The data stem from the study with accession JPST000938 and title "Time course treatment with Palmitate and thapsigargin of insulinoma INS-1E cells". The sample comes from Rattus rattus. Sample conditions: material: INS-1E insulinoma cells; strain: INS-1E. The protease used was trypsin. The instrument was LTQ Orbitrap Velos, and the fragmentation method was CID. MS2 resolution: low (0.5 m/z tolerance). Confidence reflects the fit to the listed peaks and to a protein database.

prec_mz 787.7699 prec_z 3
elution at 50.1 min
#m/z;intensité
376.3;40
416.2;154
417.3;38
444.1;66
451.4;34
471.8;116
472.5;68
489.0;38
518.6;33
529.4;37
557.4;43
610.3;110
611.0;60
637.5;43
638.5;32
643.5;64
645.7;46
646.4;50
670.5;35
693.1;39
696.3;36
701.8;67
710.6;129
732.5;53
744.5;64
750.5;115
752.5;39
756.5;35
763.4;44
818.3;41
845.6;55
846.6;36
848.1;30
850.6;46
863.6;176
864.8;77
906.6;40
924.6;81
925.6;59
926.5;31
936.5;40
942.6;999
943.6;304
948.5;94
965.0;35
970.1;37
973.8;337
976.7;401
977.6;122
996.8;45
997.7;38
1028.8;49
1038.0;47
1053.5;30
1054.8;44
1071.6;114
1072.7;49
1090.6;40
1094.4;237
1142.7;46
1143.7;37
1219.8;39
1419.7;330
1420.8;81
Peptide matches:
- [iTRAQ8plex]-ASSSILINEAEPTTNIQIR | very strong, 99%
PTMs: an iTRAQ 8-plex tag on the N-terminus
Molecular formula: C94[13C]7H173N28[15N]O35
Calculated mass: 2360.2854 Da
Error: +1.0 ppm
Precursor neutral mass: 2360.288 Da
Annotation:
| m/z | ion |
|---|---|
| 376.3 | b1 |
| 416.2 | y3 |
| 417.3 | y3 iso1 |
| 471.8 | y8++ |
| 529.4 | y4 |
| 610.3 | b9++ |
| 637.5 | b4 |
| 643.5 | y5 |
| 710.6 | b11++ |
| 732.5 | b5-H2O |
| 744.5 | y6 |
| 750.5 | b5 |
| 863.6 | b6 |
| 906.6 | y16++ |
| 924.6 | y8-H2O |
| 942.6 | y8 |
| 943.6 | y8 iso1 |
| 973.8 | b16++ |
| 976.7 | b7 |
| 977.6 | b7 iso1 |
| 1071.6 | y9 |
| 1094.4 | b18++ |
| 1142.7 | y10 |
| 1143.7 | y10 iso1 |
| 1219.8 | b9 |
| 1419.7 | b11 |
| 1420.8 | b11 iso1 |